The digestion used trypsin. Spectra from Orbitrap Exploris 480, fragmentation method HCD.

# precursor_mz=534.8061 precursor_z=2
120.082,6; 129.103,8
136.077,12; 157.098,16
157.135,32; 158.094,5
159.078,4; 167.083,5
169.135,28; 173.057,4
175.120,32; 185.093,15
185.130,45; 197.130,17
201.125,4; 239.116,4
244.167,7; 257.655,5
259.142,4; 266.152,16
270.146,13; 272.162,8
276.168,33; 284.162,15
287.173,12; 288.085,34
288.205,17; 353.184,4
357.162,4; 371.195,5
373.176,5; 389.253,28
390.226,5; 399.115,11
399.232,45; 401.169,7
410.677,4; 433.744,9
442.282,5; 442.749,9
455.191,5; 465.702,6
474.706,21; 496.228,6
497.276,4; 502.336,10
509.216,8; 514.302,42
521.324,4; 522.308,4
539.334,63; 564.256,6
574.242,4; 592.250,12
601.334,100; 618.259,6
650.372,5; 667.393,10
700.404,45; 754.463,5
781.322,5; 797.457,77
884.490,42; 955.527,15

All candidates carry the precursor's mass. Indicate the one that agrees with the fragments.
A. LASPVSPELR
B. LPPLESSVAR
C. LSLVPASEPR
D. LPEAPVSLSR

A; LASPVSPELR.

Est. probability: 99%
Assigned peaks: internal SP-CO (157.098), a2 (157.135), y1-NH3 (158.094), internal AS (159.078), internal SP-H2O (167.083), internal PV-CO (169.135), y1 (175.120), internal SP (185.093), b2 (185.130), internal PV (197.130), a3 (244.167), internal SPV-H2O (266.152), b3 (272.162), internal SPV (284.162), y2 (288.205), internal SPVS (371.195), y7-H2O 2+ (390.226), y7 2+ (399.232), y8-H2O 2+ (433.744), y8 2+ (442.749), y4-NH3 (497.276), y4 (514.302), y5 (601.334), y6 (700.404), y7 (797.457), y8 (884.490), y9 (955.527)